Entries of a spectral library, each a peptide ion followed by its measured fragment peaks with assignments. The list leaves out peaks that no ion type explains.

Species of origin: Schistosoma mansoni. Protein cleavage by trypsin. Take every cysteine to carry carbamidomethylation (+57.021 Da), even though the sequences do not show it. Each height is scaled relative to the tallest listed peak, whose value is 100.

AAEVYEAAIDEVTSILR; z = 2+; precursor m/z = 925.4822
- 136.076 (15) (Imm-Y)
- 143.081 (48) (b2)
- 175.119 (12) (y1)
- 229.118 (9) (internal EV)
- 272.124 (44) (b3)
- 293.113 (8) (internal YE)
- 300.155 (9) (internal AEV)
- 589.369 (11) (y5)
- 817.473 (52) (y7)
- 932.499 (86) (y8)
- 1045.585 (57) (y9)
- 1116.623 (61) (y10)
- 1187.659 (100) (y11)
- 1316.695 (43) (y12)
- 1479.767 (16) (y13)
How sure: 0.99